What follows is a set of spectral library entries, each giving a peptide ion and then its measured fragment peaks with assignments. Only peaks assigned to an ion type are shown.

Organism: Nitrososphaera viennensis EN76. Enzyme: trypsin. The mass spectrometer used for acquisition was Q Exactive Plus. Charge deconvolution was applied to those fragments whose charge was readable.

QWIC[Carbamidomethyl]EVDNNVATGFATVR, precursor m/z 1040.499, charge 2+
175.119[46%] "y1"
290.081[63%] "int C[Carbamidomethyl]E"
375.234[16%] "y3"
389.149[13%] "int C[Carbamidomethyl]EV"
403.162[8%] "int IC[Carbamidomethyl]E"
411.203[42%] "b3-17"
446.276[24%] "y4"
650.363[51%] "y6"
700.280[12%] "b5-17"
751.411[54%] "y7"
822.442[100%] "y8"
1149.602[14%] "y11"
1264.626[56%] "y12"
1363.703[32%] "y13"
Certainty: very high